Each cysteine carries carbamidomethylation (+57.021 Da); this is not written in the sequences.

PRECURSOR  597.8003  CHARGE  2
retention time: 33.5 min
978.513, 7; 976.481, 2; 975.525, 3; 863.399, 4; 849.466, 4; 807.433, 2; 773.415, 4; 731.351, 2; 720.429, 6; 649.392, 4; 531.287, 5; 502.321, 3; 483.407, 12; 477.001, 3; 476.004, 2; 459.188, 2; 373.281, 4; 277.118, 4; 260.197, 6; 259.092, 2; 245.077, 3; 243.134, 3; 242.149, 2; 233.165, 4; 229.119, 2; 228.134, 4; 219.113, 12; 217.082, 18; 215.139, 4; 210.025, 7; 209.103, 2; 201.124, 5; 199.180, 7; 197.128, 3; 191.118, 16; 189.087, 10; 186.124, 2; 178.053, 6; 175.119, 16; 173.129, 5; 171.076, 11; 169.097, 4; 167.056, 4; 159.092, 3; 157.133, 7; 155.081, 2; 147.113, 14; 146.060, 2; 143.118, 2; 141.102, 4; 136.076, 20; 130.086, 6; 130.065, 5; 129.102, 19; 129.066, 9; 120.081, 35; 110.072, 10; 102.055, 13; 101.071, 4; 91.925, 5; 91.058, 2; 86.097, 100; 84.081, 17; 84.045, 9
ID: TDEEAFELLK 99%
Modifications: none
Chemical formula: C53H83N11O20
Theoretical neutral mass: 1193.5816 Da
Backbone bonds with an ion: 8 of 9
Protein match: Large ribosomal subunit protein uL5 (rplE, B5Y976)
Position in protein: 161-170
Organism: Coprothermobacter proteolyticus
Marked peaks: y1 147.113, y2 260.197, y3 373.281, y4 502.321, y5 649.392, y6 720.429, y7 849.466, y8 978.513, b2 217.082, y1-H2O 129.102, y1-NH3 130.086, a2 189.087, AF-CO internal 191.118, EL-CO internal 215.139, AF internal 219.113, EL internal 243.134, DE internal 245.077, EE internal 259.092, FE internal 277.118, Imm-E-H2O 84.045, Imm-K-NH3 84.081, Imm-L/I 86.097, Imm-E 102.055, Imm-F 120.081

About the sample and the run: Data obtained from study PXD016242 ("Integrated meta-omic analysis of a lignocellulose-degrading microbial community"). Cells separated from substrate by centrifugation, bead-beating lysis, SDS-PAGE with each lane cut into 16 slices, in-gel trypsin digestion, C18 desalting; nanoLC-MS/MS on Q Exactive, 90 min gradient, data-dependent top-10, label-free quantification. Sample conditions: organism: SEM1b microbial consortium (Ruminiclostridium thermocellum, Coprothermobacter proteolyticus, Methanothermobacter thermautotrophicus and others); material: cells from culture; medium: spruce cellulose medium; time: 13 h. Digestion was done with trypsin. Instrument: Q Exactive, HCD.